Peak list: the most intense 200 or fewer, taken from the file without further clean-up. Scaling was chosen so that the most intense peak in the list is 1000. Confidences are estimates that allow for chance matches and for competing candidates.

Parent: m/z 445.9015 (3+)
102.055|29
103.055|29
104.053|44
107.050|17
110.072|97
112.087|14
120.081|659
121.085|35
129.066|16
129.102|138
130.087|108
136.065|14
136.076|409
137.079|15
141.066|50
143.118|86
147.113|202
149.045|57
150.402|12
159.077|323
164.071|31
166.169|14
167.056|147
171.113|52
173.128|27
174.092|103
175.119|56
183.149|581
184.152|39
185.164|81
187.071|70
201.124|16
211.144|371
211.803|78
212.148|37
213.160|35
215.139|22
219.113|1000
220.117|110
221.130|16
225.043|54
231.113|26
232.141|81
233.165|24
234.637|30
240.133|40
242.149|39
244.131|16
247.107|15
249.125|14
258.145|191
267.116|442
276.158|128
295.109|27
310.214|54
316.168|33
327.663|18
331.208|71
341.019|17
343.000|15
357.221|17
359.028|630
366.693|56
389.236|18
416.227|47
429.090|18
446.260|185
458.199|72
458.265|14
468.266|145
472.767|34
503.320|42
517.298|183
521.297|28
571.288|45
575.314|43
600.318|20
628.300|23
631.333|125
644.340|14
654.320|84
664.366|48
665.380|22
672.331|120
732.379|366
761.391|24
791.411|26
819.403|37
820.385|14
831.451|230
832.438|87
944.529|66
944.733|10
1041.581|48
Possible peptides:
1) YMPLVTYHVGR (prob. 99%)
Calculated mass: 1334.6805 Da | Bond coverage: 9 of 10 | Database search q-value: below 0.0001 | Protein match: RNA polymerase sigma-D factor (sigD, P10726) | Measured neutral mass: 1334.683 Da | Order not fixed by the main ion series: Y1-M2
Fragment annotation:
104.053 imm(M)
110.072 imm(H)
112.087 imm(R-NH3)
136.076 imm(Y)
137.079 imm(Y) isotope
175.119 y1
232.141 y2
234.637 y4²⁺
267.116 a2
295.109 b2
310.214 int(PLV)
316.168 y5²⁺
331.208 y3
366.693 y6²⁺
416.227 y7²⁺
468.266 y4
472.767 y8²⁺
521.297 y9²⁺
631.333 y5
732.379 y6
831.451 y7
944.529 y8
1041.581 y9

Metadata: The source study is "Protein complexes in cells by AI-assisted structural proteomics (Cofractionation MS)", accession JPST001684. Organism of origin: Bacillus subtilis subsp. subtilis str. 168. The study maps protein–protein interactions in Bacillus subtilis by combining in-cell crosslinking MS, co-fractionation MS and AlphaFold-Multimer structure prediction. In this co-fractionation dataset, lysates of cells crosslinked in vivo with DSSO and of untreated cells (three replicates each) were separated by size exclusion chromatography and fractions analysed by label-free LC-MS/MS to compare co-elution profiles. Experimental condition: strain: 168. Proteins were cut into peptides with trypsin. Measurements were performed with Q Exactive as the instrument.